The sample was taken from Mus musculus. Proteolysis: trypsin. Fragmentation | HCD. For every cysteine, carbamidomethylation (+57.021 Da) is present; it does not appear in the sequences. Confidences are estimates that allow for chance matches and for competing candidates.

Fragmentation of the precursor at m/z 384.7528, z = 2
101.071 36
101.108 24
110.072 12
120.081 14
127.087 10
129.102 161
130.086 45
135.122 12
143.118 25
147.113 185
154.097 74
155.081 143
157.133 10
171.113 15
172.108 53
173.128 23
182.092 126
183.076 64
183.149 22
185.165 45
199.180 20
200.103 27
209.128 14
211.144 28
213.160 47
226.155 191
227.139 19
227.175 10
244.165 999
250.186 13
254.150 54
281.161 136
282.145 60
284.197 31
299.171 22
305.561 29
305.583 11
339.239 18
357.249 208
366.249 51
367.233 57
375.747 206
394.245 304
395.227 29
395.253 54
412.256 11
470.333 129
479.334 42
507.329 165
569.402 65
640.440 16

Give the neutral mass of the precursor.
The value is 767.491 Da, the product of (m/z − 1.00728) and 2.

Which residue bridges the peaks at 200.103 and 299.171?
A difference of 99.068 is observed; it matches valine (V), residue mass 99.068.

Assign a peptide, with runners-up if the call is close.
1. QAVLLPK	very strong, 99%

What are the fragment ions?
101.07 a1, 101.11 imm. K, 129.10 y1-H2O, 130.09 y1-NH3, 143.12 internal-AV-CO, 147.11 y1, 171.11 internal-AV, 172.11 a2, 182.09 b2-H2O, 183.08 b2-NH3, 183.15 internal-LP-CO, 185.17 internal-VL-CO, 199.18 internal-LL-CO, 200.10 b2, 211.14 internal-LP, 213.16 internal-VL, 226.16 y2-H2O, 227.14 y2-NH3, 227.18 internal-LL, 244.17 y2, 281.16 b3-H2O, 282.15 b3-NH3, 284.20 internal-AVL, 299.17 b3, 339.24 y3-H2O, 357.25 y3, 375.75 precursor-H2O 2+, 394.25 b4-H2O, 395.23 b4-NH3, 412.26 b4, 470.33 y4, 507.33 b5-H2O, 569.40 y5, 640.44 y6